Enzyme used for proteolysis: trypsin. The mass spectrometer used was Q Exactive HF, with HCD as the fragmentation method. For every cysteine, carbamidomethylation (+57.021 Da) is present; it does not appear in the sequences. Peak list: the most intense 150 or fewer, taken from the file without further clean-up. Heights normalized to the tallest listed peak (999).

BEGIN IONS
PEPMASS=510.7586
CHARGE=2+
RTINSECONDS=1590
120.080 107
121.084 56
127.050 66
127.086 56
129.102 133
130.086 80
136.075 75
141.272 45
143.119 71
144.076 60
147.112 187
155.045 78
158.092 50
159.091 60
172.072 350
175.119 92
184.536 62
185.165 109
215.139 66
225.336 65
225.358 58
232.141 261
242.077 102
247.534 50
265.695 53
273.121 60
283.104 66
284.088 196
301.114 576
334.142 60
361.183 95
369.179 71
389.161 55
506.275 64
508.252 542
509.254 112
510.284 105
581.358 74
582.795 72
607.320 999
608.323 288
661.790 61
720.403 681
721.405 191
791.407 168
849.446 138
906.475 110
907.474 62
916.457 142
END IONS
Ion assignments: 175.119 y1 +R; 232.141 y2 +G; 361.183 y3 +E; 508.252 y4 +F; 607.320 y5 +V; 720.403 y6 +I; 849.446 y7 +E; 906.475 y8 +G; 172.072 b2 +NG; 301.114 b3 +E; 158.092 y1-NH3; 155.045 b2-NH3; 283.104 b3-H2O; 284.088 b3-NH3; 144.076 a2; 273.121 a3; 334.142 FEG internal; 120.080 Imm-F; 509.254 y4 iso1; 608.323 y5 iso1; 721.405 y6 iso1; 907.474 y8 iso1
Plausible peptides:
#1 NGEIVFEGR: 99%
Calculated mass: 1019.5036 Da
Precursor error: -0.9 ppm
Backbone bonds with an ion: 8 of 8
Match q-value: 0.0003